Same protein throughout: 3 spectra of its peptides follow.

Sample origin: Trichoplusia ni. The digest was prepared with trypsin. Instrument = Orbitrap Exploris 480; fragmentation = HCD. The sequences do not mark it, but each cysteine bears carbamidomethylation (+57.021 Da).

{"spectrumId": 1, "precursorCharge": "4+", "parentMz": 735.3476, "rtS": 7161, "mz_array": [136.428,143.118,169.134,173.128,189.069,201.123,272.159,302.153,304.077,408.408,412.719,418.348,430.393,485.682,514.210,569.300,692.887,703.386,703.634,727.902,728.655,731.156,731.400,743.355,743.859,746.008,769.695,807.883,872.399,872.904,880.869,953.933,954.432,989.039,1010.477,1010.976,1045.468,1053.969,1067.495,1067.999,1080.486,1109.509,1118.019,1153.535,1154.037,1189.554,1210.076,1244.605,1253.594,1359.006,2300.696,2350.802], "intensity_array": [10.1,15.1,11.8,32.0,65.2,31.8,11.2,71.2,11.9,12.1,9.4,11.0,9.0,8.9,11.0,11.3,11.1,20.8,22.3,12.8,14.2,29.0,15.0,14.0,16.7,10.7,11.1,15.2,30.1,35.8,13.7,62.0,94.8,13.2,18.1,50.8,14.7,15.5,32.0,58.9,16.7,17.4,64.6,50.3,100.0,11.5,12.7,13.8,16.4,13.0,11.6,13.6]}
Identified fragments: y19^2+ 13C (1154.037), y15^2+ 13C (954.432), b3 (302.153), b2 (189.069), y18^2+ (1118.019), y15^2+ (953.933), y17^2+ 13C (1067.999), y19^2+ (1153.535), y14^2+ 13C (872.904), y17^2+ (1067.495), y14^2+ (872.399), y16^2+ (1010.477), y18-NH3^2+ (1109.509), y12^2+ 13C (743.859), y21^2+ (1253.594), y13^2+ (807.883), y12^2+ (743.355), y20^2+ (1210.076), SLA internal (272.159)
Leading candidate: MGLMSLATNLYEEYADREARQFSDK, probability 0.99

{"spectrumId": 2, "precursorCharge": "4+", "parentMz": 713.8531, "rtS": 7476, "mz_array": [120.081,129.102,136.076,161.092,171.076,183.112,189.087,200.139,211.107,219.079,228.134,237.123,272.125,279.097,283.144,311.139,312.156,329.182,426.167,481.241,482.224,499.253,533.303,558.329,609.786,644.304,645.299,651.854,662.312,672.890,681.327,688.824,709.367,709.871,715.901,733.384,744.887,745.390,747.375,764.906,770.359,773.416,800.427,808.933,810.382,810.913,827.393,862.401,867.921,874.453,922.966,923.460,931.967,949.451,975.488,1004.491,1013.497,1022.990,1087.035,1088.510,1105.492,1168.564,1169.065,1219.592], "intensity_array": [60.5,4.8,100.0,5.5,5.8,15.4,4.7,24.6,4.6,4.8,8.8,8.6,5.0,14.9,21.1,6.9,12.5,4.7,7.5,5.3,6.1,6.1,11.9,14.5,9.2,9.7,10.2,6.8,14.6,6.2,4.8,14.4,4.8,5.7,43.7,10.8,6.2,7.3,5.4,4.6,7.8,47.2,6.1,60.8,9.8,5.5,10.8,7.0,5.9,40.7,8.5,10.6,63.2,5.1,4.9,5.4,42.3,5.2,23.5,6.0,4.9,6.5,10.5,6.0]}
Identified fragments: immonium Y (136.076), y16^2+ (931.967), y14^2+ (808.933), immonium F (120.081), y13^2+ (773.416), y12^2+ (715.901), y17^2+ (1013.497), y15^2+ (874.453), a2 (200.139), y18^2+ (1087.035), YF-CO internal (283.144), YD internal (279.097), b6-H2O (662.312), y9^2+ (558.329), b3-NH3 (312.156), y4 (533.303), y6 (733.384), b7 (827.393), y16-NH3^2+ (923.460), y19^2+ 13C (1169.065), b2 (228.134), y16-H2O^2+ (922.966), FYD internal (426.167), YF internal (311.139), y19^2+ (1168.564), y14-NH3^2+ (800.427), b5-H2O (499.253), TS-H2O internal (171.076), TS-CO internal (161.092), y17-H2O^2+ (1004.491), b9 (1105.492), y1-H2O (129.102), b3 (329.182), TS internal (189.087), y13-NH3^2+ (764.906), b2-NH3 (211.107)
Leading candidate: QVTSTYFYDMADSLDRLLAETREK, probability 0.99

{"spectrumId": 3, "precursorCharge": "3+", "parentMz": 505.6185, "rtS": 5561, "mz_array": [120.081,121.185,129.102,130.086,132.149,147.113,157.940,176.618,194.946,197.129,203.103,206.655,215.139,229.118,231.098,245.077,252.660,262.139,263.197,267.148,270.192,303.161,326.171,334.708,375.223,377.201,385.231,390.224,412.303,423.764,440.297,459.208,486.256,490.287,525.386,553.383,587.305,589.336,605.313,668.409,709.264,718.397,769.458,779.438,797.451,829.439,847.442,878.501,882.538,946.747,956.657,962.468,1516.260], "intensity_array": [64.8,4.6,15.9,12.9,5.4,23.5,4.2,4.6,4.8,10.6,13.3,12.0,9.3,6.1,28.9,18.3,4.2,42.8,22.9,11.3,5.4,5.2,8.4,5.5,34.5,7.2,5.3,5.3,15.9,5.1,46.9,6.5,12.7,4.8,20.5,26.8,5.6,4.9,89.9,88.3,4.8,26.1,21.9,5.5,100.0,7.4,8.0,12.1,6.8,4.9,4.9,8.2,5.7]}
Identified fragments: b7 (797.451), y5 (605.313), b6 (668.409), b4 (440.297), y2 (262.139), y3 (375.223), TE internal (231.098), b5 (553.383), y6 (718.397), y1 (147.113), a7 (769.458), a5 (525.386), DE internal (245.077), a4 (412.303), y1-H2O (129.102), TE-CO internal (203.103), y1-NH3 (130.086), y4-H2O (486.256), IT-H2O internal (197.129), IT internal (215.139), y8 (962.468), y7 (847.442), DEIT internal (459.208), ID internal (229.118), y5-H2O (587.305), b6^2+ (334.708), b7-H2O (779.438), b2 (270.192), b7-H2O^2+ (390.224), y5^2+ (303.161)
Leading candidate: LRGLIDEITELDK, probability 0.99

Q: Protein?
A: non-specific serine/threonine protein kinase (LOC113498080, A0A7E5VZN1).